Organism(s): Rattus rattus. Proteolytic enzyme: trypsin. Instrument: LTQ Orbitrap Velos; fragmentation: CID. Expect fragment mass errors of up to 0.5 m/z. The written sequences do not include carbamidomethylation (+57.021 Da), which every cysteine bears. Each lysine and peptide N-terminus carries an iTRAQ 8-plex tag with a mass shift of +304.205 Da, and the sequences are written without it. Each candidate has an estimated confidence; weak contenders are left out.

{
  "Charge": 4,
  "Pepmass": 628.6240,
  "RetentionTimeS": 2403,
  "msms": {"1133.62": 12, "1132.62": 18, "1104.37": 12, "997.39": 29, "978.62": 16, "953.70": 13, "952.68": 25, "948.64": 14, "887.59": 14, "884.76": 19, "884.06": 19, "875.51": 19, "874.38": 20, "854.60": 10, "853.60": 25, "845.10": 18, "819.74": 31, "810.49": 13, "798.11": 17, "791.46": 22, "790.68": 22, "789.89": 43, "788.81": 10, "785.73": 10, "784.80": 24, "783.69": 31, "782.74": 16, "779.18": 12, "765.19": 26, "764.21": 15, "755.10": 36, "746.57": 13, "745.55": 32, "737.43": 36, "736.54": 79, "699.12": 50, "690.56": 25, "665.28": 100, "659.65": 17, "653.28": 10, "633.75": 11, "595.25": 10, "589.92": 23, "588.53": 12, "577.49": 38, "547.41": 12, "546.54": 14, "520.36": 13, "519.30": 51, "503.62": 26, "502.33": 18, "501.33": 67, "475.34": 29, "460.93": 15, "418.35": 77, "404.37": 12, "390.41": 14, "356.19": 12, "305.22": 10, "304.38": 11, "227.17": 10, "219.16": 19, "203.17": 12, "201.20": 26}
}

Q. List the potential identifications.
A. LTPEEEEILNKKR
Probability: 0.99

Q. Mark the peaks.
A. 304.38 -> y2^2 | 390.41 -> a1 | 418.35 -> b1 | 460.93 -> y6^3 | 501.33 -> b2-18 | 519.30 -> b2 | 520.36 -> b2+i | 577.49 -> y4^2 | 588.53 -> a3 | 589.92 -> y9^3 | 665.28 -> y11^3 | 690.56 -> y6^2 | 699.12 -> y12^3 | 745.55 -> b4 | 746.57 -> b4+i | 755.10 -> y7^2 | 819.74 -> y8^2 | 874.38 -> b5 | 884.06 -> y9^2 | 948.64 -> y10^2 | 997.39 -> y11^2 | 1132.62 -> b7 | 1133.62 -> b7+i

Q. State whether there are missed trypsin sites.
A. Yes; the enzyme missed 2, after K11 and K12.

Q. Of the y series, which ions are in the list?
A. y2, y4, y6, y7, y8, y9, y10, y11 and y12.